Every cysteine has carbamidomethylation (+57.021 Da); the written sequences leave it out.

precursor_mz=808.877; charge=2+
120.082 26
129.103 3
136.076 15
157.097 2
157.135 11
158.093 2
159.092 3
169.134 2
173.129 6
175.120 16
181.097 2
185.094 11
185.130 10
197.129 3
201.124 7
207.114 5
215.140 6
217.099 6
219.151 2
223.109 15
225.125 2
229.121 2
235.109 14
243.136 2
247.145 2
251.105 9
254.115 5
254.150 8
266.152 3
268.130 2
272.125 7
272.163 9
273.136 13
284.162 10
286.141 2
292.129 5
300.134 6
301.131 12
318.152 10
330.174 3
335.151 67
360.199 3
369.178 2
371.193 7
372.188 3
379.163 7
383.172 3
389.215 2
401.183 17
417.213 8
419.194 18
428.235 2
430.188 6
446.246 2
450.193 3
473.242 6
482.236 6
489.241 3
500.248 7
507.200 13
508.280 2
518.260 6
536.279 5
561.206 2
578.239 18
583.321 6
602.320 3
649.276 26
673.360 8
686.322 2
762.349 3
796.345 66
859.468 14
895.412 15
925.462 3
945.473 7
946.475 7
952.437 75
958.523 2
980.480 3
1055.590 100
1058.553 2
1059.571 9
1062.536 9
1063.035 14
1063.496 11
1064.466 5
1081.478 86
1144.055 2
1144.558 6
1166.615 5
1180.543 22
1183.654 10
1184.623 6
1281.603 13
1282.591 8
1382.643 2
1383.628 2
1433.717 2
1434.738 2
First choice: FSTTVEGVFAAGDCR
ID confidence: almost certain
PTMs: only the fixed ones; Theoretical neutral mass: 1615.7301 Da; Intensity explained: 52%; Cleavages seen: 12 of 14; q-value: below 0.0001; Residues whose order the peaks leave open: F1-S2, G12-D13
Explained peaks: 120.082 -> immonium F | 129.103 -> int(GV-CO) | 157.097 -> int(GV) | 158.093 -> y1-NH3 | 173.129 -> int(TV-CO) | 175.120 -> y1 | 201.124 -> int(TV) | 207.114 -> a2 | 217.099 -> b2-H2O | 219.151 -> int(VF-CO) | 229.121 -> int(VE) | 235.109 -> b2 | 247.145 -> int(VF) | 268.130 -> int(VEG-H2O) | 286.141 -> int(VEG) | 335.151 -> y2 | 419.194 -> b4-H2O | 507.200 -> y4 | 508.280 -> a5 | 518.260 -> b5-H2O | 536.279 -> b5 | 561.206 -> y5-NH3 | 578.239 -> y5 | 649.276 -> y6 | 796.345 -> y7 | 895.412 -> y8 | 952.437 -> y9 | 1081.478 -> y10 | 1180.543 -> y11 | 1281.603 -> y12 | 1282.591 -> b13 | 1382.643 -> y13

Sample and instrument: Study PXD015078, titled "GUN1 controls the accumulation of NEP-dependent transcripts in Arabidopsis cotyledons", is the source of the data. Sample organism: Arabidopsis thaliana. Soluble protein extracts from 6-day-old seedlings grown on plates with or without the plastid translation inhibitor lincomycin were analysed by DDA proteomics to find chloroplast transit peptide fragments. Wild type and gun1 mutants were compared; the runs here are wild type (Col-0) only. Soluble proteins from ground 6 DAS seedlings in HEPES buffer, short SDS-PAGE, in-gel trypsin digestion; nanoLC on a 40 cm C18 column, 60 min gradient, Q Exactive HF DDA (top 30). The sample: strain: Col-0; genotype: wild type; material: seedlings (cotyledons); treatment: lincomycin; time: 6 days after sowing; extract: soluble protein fraction. Peptides were produced with trypsin as the protease.